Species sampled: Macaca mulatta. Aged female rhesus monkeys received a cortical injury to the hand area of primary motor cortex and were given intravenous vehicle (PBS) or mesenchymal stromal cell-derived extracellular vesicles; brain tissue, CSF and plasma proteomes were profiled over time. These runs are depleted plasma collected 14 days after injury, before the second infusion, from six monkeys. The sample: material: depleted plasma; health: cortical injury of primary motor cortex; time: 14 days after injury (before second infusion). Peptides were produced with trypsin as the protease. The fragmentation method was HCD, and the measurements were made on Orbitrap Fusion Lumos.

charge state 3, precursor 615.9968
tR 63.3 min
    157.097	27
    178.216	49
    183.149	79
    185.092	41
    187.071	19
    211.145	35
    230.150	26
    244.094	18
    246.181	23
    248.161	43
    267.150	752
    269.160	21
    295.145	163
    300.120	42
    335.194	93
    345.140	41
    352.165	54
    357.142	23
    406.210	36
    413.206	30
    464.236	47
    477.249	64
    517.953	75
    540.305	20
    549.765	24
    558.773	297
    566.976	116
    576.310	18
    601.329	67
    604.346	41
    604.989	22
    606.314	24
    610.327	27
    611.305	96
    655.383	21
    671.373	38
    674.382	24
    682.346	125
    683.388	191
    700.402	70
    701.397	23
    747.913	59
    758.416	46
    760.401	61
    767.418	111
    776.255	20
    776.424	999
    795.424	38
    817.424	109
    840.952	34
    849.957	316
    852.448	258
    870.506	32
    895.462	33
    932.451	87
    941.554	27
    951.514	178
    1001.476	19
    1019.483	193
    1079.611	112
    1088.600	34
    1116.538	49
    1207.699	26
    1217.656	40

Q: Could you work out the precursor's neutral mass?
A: Using (m/z − 1.00728) × 3, the mass is 1844.969 Da.

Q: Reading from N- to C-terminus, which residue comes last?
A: K, that is, lysine.

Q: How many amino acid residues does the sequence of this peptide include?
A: 17 residues.

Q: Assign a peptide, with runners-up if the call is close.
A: FFGEGTKKVGLAFESTK (secure, 99%)

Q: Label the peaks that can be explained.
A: 157.097 is int(VG), 187.071 is int(GE), 230.150 is y2-H2O, 244.094 is int(GEG), 248.161 is y2, 267.150 is a2, 295.145 is b2, 335.194 is y3, 345.140 is int(GEGT), 352.165 is b3, 464.236 is y4, 517.953 is y15+++, 540.305 is y10++, 566.976 is y16+++, 610.327 is precursor-NH3+++, 611.305 is y5, 674.382 is y13-H2O++, 682.346 is y6, 683.388 is y13++, 747.913 is y14++, 767.418 is y15-H2O++, 776.424 is y15++, 795.424 is y7, 840.952 is y16-H2O++, 849.957 is y16++, 852.448 is y8, 895.462 is b8, 951.514 is y9, 1079.611 is y10, 1207.699 is y11, 1217.656 is b12-H2O